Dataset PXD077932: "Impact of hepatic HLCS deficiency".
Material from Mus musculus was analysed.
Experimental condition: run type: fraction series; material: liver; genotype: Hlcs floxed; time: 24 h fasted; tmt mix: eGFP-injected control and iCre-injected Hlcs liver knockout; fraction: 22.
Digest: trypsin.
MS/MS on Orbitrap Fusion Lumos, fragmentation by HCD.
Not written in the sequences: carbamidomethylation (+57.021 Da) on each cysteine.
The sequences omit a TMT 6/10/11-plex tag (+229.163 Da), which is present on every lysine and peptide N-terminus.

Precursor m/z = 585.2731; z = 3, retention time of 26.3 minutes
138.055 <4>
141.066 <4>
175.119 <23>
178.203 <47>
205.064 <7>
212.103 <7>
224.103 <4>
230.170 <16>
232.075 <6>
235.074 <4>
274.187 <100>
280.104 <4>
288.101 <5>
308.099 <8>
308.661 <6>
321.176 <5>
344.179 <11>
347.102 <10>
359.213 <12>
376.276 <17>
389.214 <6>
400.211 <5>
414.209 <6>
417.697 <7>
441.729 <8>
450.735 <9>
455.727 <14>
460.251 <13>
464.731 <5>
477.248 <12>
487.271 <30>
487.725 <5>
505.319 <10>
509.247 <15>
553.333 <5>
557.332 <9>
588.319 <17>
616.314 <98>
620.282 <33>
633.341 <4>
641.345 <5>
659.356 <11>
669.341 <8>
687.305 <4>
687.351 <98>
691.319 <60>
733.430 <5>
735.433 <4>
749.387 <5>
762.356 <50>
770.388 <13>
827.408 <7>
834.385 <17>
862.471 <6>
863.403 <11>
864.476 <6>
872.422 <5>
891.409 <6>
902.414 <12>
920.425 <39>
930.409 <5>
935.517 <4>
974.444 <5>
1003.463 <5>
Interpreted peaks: y1 175.12, y2 274.19, y3 389.21, y4 460.25, y5 620.28, y6 691.32, y7 762.36, y8 863.40, y9 920.43, b1 359.21, b2 487.27, b3 616.31, b4 687.35, b5 834.39, b6 891.41, y9-H2O 902.41, y10-CH4SO 1003.46, b4-H2O 669.34, b5-CH4SO 770.39, b6-CH4SO 827.41, b7-H2O 974.44, a3 588.32, a4 659.36, internal M(+15.99)G 205.06, internal AC 232.08, internal CAD 347.10, intact tag 230.17
Possible sequences:
#1 EQEAM(+15.99)GTAACADVR, 99%
Formula: C66[13C]4H117N20[15N]O27S2; Calculated mass: 1752.7974 Da; Precursor error: +0.1 ppm; Matched intensity: 71%; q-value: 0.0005; From protein: Vacuolar protein sorting-associated protein 52 homolog (Vps52, Q8C754); Taxon: Mus musculus; Order not fixed by the main ion series: none